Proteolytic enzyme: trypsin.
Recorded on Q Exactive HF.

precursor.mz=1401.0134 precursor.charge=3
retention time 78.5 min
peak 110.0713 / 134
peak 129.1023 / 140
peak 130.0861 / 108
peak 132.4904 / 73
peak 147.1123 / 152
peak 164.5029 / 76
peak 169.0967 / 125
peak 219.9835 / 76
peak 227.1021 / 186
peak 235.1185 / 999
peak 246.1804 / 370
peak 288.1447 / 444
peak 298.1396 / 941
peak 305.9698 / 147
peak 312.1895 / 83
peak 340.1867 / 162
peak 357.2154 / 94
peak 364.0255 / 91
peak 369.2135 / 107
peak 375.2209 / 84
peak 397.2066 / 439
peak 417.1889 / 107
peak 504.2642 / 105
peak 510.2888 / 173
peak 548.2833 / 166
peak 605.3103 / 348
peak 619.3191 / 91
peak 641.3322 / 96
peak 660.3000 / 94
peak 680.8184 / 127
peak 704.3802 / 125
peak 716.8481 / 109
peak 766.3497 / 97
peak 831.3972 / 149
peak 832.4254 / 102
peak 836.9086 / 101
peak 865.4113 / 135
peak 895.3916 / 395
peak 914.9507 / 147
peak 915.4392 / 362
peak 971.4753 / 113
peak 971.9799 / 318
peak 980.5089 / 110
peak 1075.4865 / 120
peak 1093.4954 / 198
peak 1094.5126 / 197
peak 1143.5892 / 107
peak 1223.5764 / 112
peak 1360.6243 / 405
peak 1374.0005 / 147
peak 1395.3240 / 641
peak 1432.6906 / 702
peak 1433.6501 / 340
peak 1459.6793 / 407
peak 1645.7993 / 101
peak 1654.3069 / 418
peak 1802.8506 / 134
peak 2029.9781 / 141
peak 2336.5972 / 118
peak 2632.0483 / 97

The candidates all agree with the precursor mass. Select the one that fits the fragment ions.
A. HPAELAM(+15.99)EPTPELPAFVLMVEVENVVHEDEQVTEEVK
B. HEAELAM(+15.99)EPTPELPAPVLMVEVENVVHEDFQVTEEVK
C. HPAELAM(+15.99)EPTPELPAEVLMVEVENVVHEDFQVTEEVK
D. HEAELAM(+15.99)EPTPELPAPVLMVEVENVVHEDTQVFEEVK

C - HPAELAM(+15.99)EPTPELPAEVLMVEVENVVHEDFQVTEEVK.

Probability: 0.99
Fragment annotation:
| m/z | ion |
|---|---|
| 110.0713 | immonium H |
| 129.1023 | y1-H2O |
| 130.0861 | y1-NH3 |
| 147.1123 | y1 |
| 169.0967 | internal PA |
| 227.1021 | internal EP |
| 235.1185 | b2 |
| 246.1804 | y2 |
| 288.1447 | b3-H2O |
| 298.1396 | internal PAE |
| 340.1867 | internal PEL |
| 357.2154 | y3-H2O |
| 375.2209 | y3 |
| 397.2066 | internal PAEV |
| 417.1889 | b4-H2O |
| 504.2642 | y4 |
| 510.2888 | internal PAEVL |
| 548.2833 | b5 |
| 605.3103 | y5 |
| 619.3191 | b6 |
| 641.3322 | internal PAEVLM |
| 660.3000 | b12 2+ |
| 680.8184 | y11 2+ |
| 704.3802 | y6 |
| 716.8481 | b13 2+ |
| 766.3497 | b7 |
| 831.3972 | b8-CH4SO |
| 832.4254 | y7 |
| 836.9086 | y14 2+ |
| 865.4113 | b16 2+ |
| 895.3916 | b8 |
| 914.9507 | b17 2+ |
| 971.4753 | b18 2+ |
| 1075.4865 | b10-H2O |
| 1093.4954 | b10 |
| 1223.5764 | y10 |
| 1360.6243 | y11 |
| 1395.3240 | precursor-NH3 3+ |
| 1432.6906 | b13 |
| 1459.6793 | y12 |
| 2029.9781 | y17 |